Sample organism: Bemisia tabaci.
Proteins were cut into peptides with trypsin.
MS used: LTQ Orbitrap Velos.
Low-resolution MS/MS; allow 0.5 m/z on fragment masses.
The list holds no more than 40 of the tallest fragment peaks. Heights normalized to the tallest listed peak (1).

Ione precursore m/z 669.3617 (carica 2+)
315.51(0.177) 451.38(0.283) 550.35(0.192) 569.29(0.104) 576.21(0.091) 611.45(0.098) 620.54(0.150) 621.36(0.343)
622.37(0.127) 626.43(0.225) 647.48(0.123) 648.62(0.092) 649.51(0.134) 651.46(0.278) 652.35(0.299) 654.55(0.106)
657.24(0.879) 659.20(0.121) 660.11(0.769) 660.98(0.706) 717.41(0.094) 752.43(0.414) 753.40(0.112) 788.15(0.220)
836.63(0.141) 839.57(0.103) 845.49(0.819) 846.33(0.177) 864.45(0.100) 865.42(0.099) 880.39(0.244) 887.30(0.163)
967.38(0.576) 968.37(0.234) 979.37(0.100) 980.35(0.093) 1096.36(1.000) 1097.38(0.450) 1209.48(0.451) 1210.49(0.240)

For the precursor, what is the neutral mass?
Neutral mass = 2 × (m/z − 1.00728) = 1336.709 Da.

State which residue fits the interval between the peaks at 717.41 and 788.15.
Subtraction gives 70.74, which matches the residue mass of alanine (A) (71.04).

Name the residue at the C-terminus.
Arginine (R)

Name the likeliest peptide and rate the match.
KIESQMAVLYR
Match confidence: strong

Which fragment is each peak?
451.38 (y3 +LYR); 550.35 (y4 +V); 621.36 (y5 +A); 752.43 (y6 +M); 880.39 (y7 +Q); 967.38 (y8 +S); 1096.36 (y9 +E); 1209.48 (y10 +I); 717.41 (b6); 788.15 (b7 +A); 887.30 (b8 +V); 569.29 (b5-NH3); 660.11 (precursor-H2O^2+); 622.37 (y5 isotope); 753.40 (y6 isotope); 968.37 (y8 isotope); 1097.38 (y9 isotope); 1210.49 (y10 isotope)

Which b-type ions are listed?
b6, b7 and b8.